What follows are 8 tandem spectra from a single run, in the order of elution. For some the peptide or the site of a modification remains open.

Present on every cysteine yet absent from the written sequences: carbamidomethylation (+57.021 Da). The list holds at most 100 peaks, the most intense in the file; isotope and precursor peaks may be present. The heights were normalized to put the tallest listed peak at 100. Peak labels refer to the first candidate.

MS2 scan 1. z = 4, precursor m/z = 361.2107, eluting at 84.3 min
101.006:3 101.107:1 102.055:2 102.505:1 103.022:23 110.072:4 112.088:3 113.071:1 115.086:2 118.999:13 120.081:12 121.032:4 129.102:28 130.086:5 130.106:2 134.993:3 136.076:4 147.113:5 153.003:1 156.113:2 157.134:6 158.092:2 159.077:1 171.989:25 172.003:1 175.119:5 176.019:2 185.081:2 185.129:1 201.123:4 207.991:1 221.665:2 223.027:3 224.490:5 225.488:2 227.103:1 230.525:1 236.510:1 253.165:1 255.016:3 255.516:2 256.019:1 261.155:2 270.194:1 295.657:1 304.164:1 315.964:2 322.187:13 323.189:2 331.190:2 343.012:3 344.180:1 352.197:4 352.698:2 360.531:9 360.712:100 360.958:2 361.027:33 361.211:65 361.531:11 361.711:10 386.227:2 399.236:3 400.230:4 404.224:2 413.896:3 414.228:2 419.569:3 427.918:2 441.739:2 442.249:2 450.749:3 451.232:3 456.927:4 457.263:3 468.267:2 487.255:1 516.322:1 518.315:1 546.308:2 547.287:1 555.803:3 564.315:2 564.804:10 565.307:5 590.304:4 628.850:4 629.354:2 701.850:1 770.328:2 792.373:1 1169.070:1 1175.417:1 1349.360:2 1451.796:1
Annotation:
y1	147.113
y2	261.155
y4	487.255
y6++	386.227
y7++	450.749
y9++	564.804
y10++	628.850
y10+++	419.569
b2	185.129
y1-H2O	129.102
y1-NH3	130.086
y7-H2O++	441.739
y9-H2O++	555.803
a2	157.134
precursor++++	360.958
imm(K)	101.107
imm(E)	102.055
imm(R-NH3)	112.088
y1-H2O M+1	130.106
precursor++++ M+1	361.211
y9++ M+1	565.307
y10++ M+1	629.354
Best candidate: ALKDIEKRPENK selected as M+1 (0.99)

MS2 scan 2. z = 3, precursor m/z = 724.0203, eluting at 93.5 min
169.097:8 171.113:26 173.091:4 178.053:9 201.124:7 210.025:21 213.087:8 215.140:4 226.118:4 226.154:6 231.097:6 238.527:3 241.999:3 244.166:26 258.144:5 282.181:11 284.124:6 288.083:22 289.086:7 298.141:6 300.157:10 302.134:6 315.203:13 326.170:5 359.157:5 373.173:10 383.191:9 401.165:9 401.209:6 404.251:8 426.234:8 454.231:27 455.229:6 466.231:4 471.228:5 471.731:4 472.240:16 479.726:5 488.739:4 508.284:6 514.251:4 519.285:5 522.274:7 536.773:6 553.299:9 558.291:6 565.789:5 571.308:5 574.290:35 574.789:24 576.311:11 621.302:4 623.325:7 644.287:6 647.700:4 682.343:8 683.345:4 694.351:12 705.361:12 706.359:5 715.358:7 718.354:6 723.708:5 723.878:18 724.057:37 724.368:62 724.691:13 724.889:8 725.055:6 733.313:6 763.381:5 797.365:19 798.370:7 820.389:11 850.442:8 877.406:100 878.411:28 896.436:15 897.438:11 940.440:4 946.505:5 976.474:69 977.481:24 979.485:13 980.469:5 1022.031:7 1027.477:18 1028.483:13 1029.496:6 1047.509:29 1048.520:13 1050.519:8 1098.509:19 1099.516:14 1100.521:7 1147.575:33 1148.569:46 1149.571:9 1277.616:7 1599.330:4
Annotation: no assignments
Best candidate: unknown

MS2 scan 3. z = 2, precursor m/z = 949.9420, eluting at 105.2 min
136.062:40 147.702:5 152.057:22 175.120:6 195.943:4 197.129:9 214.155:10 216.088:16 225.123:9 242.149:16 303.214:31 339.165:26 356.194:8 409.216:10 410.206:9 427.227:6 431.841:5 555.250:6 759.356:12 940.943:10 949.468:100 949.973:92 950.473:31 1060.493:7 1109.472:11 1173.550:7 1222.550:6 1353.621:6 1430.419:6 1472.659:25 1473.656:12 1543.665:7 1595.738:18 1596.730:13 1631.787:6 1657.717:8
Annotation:
y10	1173.550
y13	1472.659
y14	1543.665
y15	1657.717
b2	242.149
b3	356.194
b4	427.227
b2-NH3	225.123
b3-NH3	339.165
b4-H2O	409.216
b4-NH3	410.206
b14-H2O++	759.356
b15-NH3	1631.787
a2	214.155
precursor-H2O++	940.943
y13 M+1	1473.656
Best candidate: QLNAPSDIEVEHSDIMT (0.85)

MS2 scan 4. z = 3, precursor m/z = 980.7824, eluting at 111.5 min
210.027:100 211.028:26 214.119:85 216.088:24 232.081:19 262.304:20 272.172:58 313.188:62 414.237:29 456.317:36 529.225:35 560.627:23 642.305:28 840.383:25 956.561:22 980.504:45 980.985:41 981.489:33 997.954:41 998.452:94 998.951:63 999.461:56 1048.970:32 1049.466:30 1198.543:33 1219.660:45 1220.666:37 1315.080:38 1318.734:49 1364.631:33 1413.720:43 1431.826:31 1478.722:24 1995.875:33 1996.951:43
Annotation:
y2	272.172
y17	1995.875
y17++	998.452
y18++	1048.970
y21++	1198.543
b2	214.119
b3	313.188
b4	414.237
y17++ M+1	998.951
y17++ M+2	999.461
y18++ M+1	1049.466
Best candidate: NVVTMNNATPN(deam)NASQESSKMCLFEPR (0.40); alternatively NVVTMNNATPNN(deam)ASQESSKMCLFEPR (0.35)
Positional isomers that this scan does not fully resolve.

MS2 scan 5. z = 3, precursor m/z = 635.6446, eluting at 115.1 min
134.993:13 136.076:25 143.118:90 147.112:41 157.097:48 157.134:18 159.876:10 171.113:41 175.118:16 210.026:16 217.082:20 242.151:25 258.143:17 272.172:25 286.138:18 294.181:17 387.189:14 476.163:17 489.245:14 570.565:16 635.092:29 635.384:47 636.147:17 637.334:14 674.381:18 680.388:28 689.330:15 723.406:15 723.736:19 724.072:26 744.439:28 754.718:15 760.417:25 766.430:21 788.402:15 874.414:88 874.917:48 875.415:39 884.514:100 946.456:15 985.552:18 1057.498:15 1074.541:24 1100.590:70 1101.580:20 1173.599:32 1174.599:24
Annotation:
y1	147.112
y2	294.181
y5	689.330
y7	946.456
y8	1074.541
y9	1173.599
y13++	788.402
y15++	874.414
b2	157.097
y8-NH3	1057.498
imm(Y)	136.076
y15++ M+1	874.917
y15++ M+2	875.415
y9 M+1	1174.599
Best candidate: GVGDSTDVVQKEMYTFK selected as M+1 (0.99)

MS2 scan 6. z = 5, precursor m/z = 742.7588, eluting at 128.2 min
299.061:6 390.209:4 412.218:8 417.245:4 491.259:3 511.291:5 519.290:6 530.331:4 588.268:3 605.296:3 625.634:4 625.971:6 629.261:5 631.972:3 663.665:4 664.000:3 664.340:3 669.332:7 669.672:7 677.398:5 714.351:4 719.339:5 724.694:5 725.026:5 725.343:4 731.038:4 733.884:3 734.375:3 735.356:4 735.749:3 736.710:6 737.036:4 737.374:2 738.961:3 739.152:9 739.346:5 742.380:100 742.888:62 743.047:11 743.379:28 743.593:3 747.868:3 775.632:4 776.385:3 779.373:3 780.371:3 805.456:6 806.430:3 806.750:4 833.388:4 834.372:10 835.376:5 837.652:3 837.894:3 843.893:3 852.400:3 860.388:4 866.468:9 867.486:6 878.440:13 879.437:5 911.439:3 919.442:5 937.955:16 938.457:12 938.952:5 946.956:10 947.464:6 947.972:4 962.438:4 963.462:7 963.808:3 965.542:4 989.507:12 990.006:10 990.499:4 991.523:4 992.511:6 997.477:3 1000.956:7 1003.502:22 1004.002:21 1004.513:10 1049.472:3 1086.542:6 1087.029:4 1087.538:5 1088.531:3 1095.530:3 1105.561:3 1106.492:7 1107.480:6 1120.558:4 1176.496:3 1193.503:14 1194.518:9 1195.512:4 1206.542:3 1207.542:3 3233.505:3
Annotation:
y3	390.209
y4	491.259
y5	605.296
y6	719.339
y7	834.372
y8	962.438
y9	1049.472
y10	1106.492
y11	1193.503
b8	860.388
b18++	946.956
b19++	1003.502
b19+++	669.332
b21++	1095.530
b23+++	806.750
y5-NH3	588.268
y11-NH3	1176.496
y16-H2O++	843.893
b18-H2O++	937.955
b21-H2O++	1086.542
b21-NH3++	1087.029
precursor-H2O^5	739.152
precursor-NH3^5	739.346
b19+++ M+1	669.672
y7 M+1	835.376
b18-H2O++ M+1	938.457
b18-H2O++ M+2	938.952
b18++ M+1	947.464
b18++ M+2	947.972
b19++ M+1	1004.002
b21-NH3++ M+1	1087.538
Best candidate: ISSRDGEDFKRPSSVSGSIPSIN(deam)VSGSQDNNTTNR (0.35); alternatively ISSRDGEDFKRPSSVSGSIPSINVSGSQDNNTTNR selected as M+1 (0.05)

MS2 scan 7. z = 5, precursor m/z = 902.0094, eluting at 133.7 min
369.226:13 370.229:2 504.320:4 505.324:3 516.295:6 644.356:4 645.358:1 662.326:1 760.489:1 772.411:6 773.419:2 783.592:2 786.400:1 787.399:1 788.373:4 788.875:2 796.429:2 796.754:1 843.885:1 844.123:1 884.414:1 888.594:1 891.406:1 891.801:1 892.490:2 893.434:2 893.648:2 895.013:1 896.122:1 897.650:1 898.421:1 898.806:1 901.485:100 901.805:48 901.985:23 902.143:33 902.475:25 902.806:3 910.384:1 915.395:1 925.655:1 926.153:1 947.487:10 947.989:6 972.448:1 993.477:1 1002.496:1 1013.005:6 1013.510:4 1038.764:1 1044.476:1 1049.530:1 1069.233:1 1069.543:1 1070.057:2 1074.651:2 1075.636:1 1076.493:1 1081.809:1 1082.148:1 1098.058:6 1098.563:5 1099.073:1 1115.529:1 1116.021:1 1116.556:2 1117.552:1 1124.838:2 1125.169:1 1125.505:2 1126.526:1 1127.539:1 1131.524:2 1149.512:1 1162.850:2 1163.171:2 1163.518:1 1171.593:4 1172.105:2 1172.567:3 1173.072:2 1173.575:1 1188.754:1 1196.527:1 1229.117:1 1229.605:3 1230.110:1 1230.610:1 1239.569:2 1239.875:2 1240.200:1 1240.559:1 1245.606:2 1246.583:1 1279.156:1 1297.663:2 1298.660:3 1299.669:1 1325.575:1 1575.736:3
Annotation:
y3	369.226
y4	516.295
y5	644.356
y6	772.411
y8	1002.496
y9	1116.556
y10	1245.606
y7-NH3	884.414
b16-NH3++	910.384
precursor^5	901.805
y3 M+1	370.229
y5 M+1	645.358
y6 M+1	773.419
y9 M+1	1117.552
Best candidate: QSIDTNSHQDHTEDVEKDQSELEHQDTIENTEQQFPPR selected as M+1 (0.80)

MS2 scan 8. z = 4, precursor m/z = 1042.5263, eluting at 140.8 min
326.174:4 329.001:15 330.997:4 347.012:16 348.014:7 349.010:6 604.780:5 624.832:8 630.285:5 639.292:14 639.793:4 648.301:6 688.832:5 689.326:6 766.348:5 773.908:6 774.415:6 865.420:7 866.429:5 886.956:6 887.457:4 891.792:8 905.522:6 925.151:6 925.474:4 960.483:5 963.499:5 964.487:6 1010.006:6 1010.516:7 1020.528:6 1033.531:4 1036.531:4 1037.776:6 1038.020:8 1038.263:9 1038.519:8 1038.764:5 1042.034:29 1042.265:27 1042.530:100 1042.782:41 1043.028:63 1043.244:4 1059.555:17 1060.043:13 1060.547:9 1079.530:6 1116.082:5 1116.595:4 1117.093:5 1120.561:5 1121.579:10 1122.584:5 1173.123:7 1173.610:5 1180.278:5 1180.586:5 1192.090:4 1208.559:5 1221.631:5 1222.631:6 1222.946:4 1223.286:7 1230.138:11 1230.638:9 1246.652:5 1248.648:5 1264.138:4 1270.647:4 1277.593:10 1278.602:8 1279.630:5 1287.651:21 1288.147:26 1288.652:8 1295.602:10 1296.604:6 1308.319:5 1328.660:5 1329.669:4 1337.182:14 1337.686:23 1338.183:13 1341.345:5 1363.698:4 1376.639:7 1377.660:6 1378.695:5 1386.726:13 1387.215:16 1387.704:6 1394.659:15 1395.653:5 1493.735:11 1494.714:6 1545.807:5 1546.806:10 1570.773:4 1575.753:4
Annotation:
y7	905.522
y8	1020.528
y10	1248.648
y10++	624.832
y11	1363.698
y13	1575.753
y17++	1010.006
y18++	1059.555
y19++	1116.082
y20++	1173.123
y21++	1230.138
y22++	1287.651
y23++	1337.182
y23+++	891.792
y24++	1386.726
y33+++	1222.631
b8	766.348
b9	865.420
b10	964.487
b11	1079.530
b12	1208.559
b12++	604.780
b13	1295.602
b13++	648.301
b14	1394.659
b15	1493.735
b24++	1246.652
y21-NH3++	1221.631
y23-NH3++	1328.660
b13-H2O	1277.593
b13-H2O++	639.292
b14-H2O	1376.639
b14-NH3	1377.660
b14-H2O++	688.832
b14-NH3++	689.326
precursor-H2O++++	1037.776
precursor-NH3++++	1038.020
b13-H2O++ M+1	639.793
b9 M+1	866.429
y17++ M+1	1010.516
precursor-NH3++++ M+1	1038.263
precursor-NH3++++ M+2	1038.519
precursor-NH3++++ M+3	1038.764
y21++ M+1	1230.638
b13-H2O M+1	1278.602
y22++ M+1	1288.147
y22++ M+2	1288.652
b13 M+1	1296.604
y23++ M+1	1337.686
y23++ M+2	1338.183
b14 M+1	1395.653
Best candidate: DLSNAGAHVVDESVVVDNNIVTSRVPDDLDDFNREIVK selected as M+1 (0.99)

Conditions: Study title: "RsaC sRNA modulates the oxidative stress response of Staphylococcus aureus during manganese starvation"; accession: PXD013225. In terms of species, the sample is from Staphylococcus aureus. The study examines how the atypical small RNA RsaC of Staphylococcus aureus controls the oxidative stress response, manganese import and nutritional immunity. Label-free proteomics compared cytoplasmic proteins of tested strains grown for 6 h in BHI or in manganese-depleted (chelex-treated) BHI with or without added MnCl2. Conditions of this sample: material: cytoplasmic proteins; method: label-free nanoLC-MS/MS. The peptides result from digestion with trypsin.